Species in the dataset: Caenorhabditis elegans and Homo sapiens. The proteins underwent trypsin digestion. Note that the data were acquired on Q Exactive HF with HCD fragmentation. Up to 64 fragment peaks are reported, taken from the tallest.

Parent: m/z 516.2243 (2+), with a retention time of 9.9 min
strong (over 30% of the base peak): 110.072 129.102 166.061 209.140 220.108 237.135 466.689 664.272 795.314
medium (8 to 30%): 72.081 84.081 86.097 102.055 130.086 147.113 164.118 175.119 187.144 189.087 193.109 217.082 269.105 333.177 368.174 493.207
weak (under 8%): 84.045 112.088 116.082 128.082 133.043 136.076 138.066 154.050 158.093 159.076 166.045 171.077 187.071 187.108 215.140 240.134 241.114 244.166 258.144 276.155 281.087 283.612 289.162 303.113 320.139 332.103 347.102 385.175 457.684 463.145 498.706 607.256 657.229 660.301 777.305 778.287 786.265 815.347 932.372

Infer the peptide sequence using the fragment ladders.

The uncharged mass of the precursor at m/z 516.2243 (2+) is 1030.434 Da.

y ions: C-terminus first, starting mass water plus a proton (19.018):
y1 147.113: +128.095 = K
y2 276.155: +129.042 = E
y3 333.177: +57.022 = G
y4 493.207: +160.030 = C(+57.02)
y5 607.256: +114.049 = N
y6 664.272: +57.016 = G
y7 795.314: +131.042 = M
y8 932.372: +137.058 = H
Last y -> MH+ (whole peptide): 99.07 = V

b ladder (N-terminus first), start = proton (1.007):
b2 237.135: +236.128 = a gap that fits H + V (order open)
b3 368.174: +131.039 = M

Spectrum assigned to VHMGNC[+57.0215]GEK (calc. 1030.432 Da).

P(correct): 99%
Peak identities:
| m/z | ion |
|---|---|
| 72.081 | imm. V |
| 84.045 | imm. E-H2O |
| 84.081 | imm. K-NH3 |
| 102.055 | imm. E |
| 110.072 | imm. H |
| 129.102 | y1-H2O+ |
| 130.086 | y1-NH3+ |
| 133.043 | imm. C(cam) |
| 147.113 | y1+ |
| 159.076 | int GE-CO |
| 187.071 | int GE |
| 209.140 | a2+ |
| 237.135 | b2+ |
| 241.114 | int HM-CO |
| 258.144 | y2-H2O+ |
| 269.105 | int HM |
| 276.155 | y2+ |
| 303.113 | int MGN |
| 332.103 | int GNC[+57.0215] |
| 333.177 | y3+ |
| 347.102 | int C[+57.0215]GE |
| 368.174 | b3+ |
| 457.684 | y8-H2O++ |
| 463.145 | int MGNC[+57.0215] |
| 466.689 | y8++ |
| 493.207 | y4+ |
| 607.256 | y5+ |
| 664.272 | y6+ |
| 777.305 | y7-H2O+ |
| 778.287 | y7-NH3+ |
| 795.314 | y7+ |
| 932.372 | y8+ |